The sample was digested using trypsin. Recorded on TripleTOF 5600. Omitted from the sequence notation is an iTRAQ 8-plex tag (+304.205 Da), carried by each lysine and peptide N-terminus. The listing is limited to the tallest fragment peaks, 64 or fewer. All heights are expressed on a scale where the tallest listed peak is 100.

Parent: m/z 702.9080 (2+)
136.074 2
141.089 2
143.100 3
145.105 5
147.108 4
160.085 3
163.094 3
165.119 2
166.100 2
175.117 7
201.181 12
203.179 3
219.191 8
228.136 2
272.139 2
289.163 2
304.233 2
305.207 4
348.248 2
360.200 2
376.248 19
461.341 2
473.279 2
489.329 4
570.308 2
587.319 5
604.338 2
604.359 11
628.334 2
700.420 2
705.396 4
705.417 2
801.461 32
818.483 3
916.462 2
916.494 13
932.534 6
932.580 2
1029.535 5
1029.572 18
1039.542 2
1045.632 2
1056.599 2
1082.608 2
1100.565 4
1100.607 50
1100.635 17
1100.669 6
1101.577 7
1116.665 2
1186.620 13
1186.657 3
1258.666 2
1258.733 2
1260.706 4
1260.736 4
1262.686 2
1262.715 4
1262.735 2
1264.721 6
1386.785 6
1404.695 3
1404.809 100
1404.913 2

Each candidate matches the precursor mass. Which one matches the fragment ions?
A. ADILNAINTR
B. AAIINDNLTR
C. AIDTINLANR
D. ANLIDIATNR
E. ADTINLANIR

Answer: C, AIDTINLANR. Tally of matched b and y ions: 5 for A, 3 for B, 17 for C, 5 for D and 7 for E.

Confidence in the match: 0.99
Peak labels: 175.117 -> y(1), 272.139 -> y(2)-NH3, 289.163 -> y(2), 348.248 -> a(1), 360.200 -> y(3), 376.248 -> b(1), 461.341 -> a(2), 473.279 -> y(4), 489.329 -> b(2), 570.308 -> y(5)-NH3, 587.319 -> y(5), 604.359 -> b(3), 700.420 -> y(6), 705.417 -> b(4), 801.461 -> y(7), 818.483 -> b(5), 916.494 -> y(8), 932.534 -> b(6), 1029.572 -> y(9), 1045.632 -> b(7), 1116.665 -> b(8), 1404.809 -> precursor